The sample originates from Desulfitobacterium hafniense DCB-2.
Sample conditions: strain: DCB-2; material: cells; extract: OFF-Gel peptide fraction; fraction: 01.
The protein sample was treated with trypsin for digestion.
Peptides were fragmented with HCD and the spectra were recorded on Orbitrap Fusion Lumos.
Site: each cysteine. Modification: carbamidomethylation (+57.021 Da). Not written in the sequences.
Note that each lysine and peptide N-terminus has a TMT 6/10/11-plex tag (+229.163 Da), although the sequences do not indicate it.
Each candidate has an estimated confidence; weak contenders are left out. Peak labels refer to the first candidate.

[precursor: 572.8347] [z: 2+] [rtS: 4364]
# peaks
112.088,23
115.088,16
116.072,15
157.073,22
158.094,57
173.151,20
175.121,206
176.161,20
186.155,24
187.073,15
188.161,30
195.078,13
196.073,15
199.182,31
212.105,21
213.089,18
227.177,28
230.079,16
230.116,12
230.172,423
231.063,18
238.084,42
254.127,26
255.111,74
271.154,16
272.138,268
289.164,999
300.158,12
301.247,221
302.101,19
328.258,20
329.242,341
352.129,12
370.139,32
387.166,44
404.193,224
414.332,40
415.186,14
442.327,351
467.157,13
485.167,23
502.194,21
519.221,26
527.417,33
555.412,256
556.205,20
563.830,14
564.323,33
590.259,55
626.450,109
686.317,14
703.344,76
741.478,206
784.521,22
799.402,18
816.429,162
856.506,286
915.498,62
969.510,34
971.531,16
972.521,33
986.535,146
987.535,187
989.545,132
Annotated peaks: 289.16 [y2], 230.17 [intact tag], 442.33 [b2], 329.24 [b1], 856.51 [b6], 272.14 [y2-NH3], 555.41 [b3], 404.19 [y3], 301.25 [a1], 175.12 [y1], 741.48 [b5], 816.43 [y7], 626.45 [b4], 703.34 [y6], 158.09 [y1-NH3], 590.26 [y5], 387.17 [y3-NH3], 414.33 [a2], 564.32 [precursor-NH3^2], 527.42 [a3], 199.18 [internal LL-CO], 227.18 [internal LL], 519.22 [y4], 112.09 [R-NH3 immonium], 502.19 [y4-NH3], 302.10 [internal ADD], 799.40 [y7-NH3], 231.06 [internal DD], 271.15 [y2-H2O], 230.08 [internal DN], 187.07 [internal AD], 563.83 [precursor-H2O^2], 686.32 [y6-NH3], 415.19 [internal LADD], 300.16 [internal LAD]
Top candidate: VLLADDNR (high, 99%)
Chemical formula: C46[13C]4H86N13[15N]O16
Monoisotopic mass: 1143.6451 Da
Protein's organism: Desulfitobacterium hafniense
Residues whose order the peaks leave open: none